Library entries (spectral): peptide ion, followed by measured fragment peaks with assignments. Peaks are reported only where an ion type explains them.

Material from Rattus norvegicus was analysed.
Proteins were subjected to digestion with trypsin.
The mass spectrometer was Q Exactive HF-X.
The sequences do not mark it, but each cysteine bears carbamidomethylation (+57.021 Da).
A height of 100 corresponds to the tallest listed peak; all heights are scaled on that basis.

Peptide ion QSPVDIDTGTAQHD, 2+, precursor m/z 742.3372
110.071: I = 50 "imm(H)"
188.103: I = 29 "a2"
198.087: I = 40 "b2-H2O"
216.097: I = 22 "b2"
271.103: I = 45 "y2"
296.124: I = 22 "b3-NH3"
312.155: I = 100 "internal-PVD"
382.134: I = 20 "y3-NH3"
509.234: I = 18 "b5-H2O"
510.218: I = 21 "b5-NH3"
628.265: I = 26 "y6"
729.315: I = 31 "y7"
826.333: I = 18 "y8-H2O"
844.341: I = 30 "y8"
1072.452: I = 32 "y10"
1268.571: I = 18 "y12"
Probability: 99%

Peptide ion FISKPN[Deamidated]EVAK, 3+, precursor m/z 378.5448
84.045: I = 1 "imm(E-H2O)"
84.081: I = 17 "imm(K-NH3)"
86.097: I = 49 "imm(L/I)"
101.107: I = 1 "imm(K)"
120.081: I = 100 "imm(F)"
129.102: I = 90 "y1-H2O"
130.086: I = 8 "y1-NH3"
147.113: I = 10 "y1"
171.112: I = 2 "internal-VA"
198.123: I = 4 "internal-SK-H2O"
200.139: I = 3 "y2-H2O"
201.123: I = 3 "y2-NH3"
213.087: I = 2 "internal-PN[Deamidated]"
216.134: I = 15 "internal-SK"
218.150: I = 6 "y2"
233.165: I = 26 "a2"
261.159: I = 2 "b2"
317.218: I = 3 "y3"
329.673: I = 3 "y6++"
342.129: I = 8 "internal-PN[Deamidated]E"
437.237: I = 1 "y8++"
441.197: I = 7 "internal-PN[Deamidated]EV"
446.259: I = 4 "y4"
493.779: I = 1 "y9++"
512.233: I = 3 "internal-PN[Deamidated]EVA"
561.289: I = 2 "y5"
640.323: I = 1 "y6-H2O"
658.340: I = 31 "y6"
786.435: I = 2 "y7"
873.465: I = 2 "y8"
Probability: 99%